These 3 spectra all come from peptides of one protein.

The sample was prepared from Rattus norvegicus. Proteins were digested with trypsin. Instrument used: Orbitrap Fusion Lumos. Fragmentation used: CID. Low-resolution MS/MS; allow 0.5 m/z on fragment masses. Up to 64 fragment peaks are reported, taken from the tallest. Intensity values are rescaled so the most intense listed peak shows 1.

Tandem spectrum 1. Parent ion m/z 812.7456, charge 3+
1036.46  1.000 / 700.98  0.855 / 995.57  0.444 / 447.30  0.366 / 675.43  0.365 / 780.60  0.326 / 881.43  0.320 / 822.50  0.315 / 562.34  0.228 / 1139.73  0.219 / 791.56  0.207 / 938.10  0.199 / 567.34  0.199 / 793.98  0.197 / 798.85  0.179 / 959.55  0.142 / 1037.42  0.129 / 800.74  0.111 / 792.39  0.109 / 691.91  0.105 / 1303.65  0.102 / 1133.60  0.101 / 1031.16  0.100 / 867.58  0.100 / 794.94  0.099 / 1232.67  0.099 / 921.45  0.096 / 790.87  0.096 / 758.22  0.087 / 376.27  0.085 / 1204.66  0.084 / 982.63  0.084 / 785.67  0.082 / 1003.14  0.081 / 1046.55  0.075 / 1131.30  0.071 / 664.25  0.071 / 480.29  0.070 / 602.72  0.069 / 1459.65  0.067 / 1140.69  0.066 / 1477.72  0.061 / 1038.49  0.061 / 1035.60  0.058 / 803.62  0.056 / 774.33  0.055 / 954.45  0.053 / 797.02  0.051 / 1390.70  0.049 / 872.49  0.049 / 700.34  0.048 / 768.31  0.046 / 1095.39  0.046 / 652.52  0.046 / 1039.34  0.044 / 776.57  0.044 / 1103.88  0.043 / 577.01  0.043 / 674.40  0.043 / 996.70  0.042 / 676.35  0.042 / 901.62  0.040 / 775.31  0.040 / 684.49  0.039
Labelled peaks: 376.27 is y1 +K[TMT6plex], 447.30 is y2 +A, 562.34 is y3 +D, 675.43 is y4 +I, 822.50 is y5 +F, 959.55 is y6 +H, 480.29 is y6^2, 1046.55 is y7 +S, 1133.60 is y8 +S, 1204.66 is y9 +A, 602.72 is y9^2, 700.98 is y11^2 +PV, 758.22 is y12^2 +D, 1003.14 is y16^2, 664.25 is b4, 921.45 is b6 +QE, 1036.46 is b7 +D, 1232.67 is b9 +PV, 1390.70 is b11 +AS, 1477.72 is b12 +S, 881.43 is b14^2 +HF, 938.10 is b15^2 +I, 995.57 is b16^2 +D, 1031.16 is b17^2 +A, 691.91 is y11-H2O^2, 774.33 is b5-H2O, 1459.65 is b12-H2O, 798.85 is b13-H2O^2, 872.49 is b14-H2O^2, 567.34 is y8^2 or b8^2, 1303.65 is b10 or y10, 676.35 is y4 M+1, 1037.42 is b7 M+1
Rank 1: [TMT6plex]-MATMQEDPVASSHFIDAK[TMT6plex]
Match confidence: secure

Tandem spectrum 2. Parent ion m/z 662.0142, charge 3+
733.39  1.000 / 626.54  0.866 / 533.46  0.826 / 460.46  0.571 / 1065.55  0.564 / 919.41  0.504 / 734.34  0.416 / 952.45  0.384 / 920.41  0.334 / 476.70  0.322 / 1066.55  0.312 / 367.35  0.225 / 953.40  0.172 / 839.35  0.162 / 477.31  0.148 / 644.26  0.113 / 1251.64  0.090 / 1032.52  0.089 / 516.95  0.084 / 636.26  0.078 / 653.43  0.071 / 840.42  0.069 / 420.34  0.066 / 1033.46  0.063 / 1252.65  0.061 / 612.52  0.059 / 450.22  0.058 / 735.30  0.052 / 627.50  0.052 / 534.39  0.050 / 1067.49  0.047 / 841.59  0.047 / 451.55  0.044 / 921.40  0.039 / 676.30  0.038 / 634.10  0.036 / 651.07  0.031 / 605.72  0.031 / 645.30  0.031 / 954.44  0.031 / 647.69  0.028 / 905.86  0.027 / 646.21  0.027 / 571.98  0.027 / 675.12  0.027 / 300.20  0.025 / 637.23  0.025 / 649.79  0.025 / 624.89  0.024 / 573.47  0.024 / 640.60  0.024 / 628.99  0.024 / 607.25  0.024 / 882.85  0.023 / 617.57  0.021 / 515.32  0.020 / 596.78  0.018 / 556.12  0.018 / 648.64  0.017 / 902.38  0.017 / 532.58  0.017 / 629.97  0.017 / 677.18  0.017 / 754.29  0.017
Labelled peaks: 450.22 is y3 +FQR, 636.26 is y4 +W, 733.39 is y5 +P, 367.35 is y5^2, 919.41 is y6 +W, 460.46 is y6^2, 1032.52 is y7 +I, 516.95 is y7^2, 573.47 is y8^2 +L, 676.30 is b4, 839.35 is b5 +Y, 952.45 is b6 +L, 476.70 is b6^2, 1065.55 is b7 +I, 533.46 is b7^2, 1251.64 is b8 +W, 626.54 is b8^2, 637.23 is y4 M+1, 677.18 is b4 M+1, 734.34 is y5 M+1, 840.42 is b5 M+1, 920.41 is y6 M+1, 953.40 is b6 M+1, 1033.46 is y7 M+1, 1066.55 is b7 M+1, 1252.65 is b8 M+1
Rank 1: [TMT6plex]-SMIDYLIWPWFQR
Match confidence: secure

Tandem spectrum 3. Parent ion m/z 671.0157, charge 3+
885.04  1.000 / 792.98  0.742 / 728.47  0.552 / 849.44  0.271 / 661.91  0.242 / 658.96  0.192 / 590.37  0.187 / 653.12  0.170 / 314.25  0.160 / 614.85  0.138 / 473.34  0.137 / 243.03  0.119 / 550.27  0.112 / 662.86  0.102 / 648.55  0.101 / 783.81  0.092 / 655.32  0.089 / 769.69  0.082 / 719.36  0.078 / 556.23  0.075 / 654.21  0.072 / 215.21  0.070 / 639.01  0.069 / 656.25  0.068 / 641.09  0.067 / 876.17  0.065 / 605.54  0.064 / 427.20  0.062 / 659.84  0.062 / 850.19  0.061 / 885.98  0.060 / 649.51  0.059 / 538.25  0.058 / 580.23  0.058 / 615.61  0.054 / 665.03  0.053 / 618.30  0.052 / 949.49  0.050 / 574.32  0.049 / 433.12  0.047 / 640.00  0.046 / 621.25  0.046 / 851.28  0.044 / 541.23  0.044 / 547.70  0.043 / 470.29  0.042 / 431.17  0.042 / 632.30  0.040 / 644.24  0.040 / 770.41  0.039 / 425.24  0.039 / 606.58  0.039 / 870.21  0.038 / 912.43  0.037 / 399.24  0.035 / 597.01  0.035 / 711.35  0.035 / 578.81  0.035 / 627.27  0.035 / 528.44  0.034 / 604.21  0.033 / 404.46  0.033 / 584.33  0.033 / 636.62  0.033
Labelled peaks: 473.34 is y2 +PK[TMT6plex], 574.32 is y3 +T, 550.27 is y7^2, 614.85 is y8^2 +E, 728.47 is y10^2 +LN, 792.98 is y11^2 +E, 849.44 is y12^2 +L, 885.04 is y13^2 +A, 590.37 is y13^3, 949.49 is y14^2 +E, 243.03 is b2 +LE, 314.25 is b3 +A, 427.20 is b4 +L, 912.43 is b8, 769.69 is b13^2, 538.25 is b5-H2O, 215.21 is a2
Rank 1: LEALELNEC[Carbamidomethyl]IDHTPK[TMT6plex]
Match confidence: secure

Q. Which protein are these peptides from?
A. Glutathione S-transferase omega-1 (Gsto1, Q9Z339).

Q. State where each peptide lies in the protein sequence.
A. SMIDYLIWPWFQR (171-183), LEALELNECIDHTPK (184-198), MATMQEDPVASSHFIDAK (203-220).

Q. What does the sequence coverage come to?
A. Coverage by residue: 46 of 241 (19%).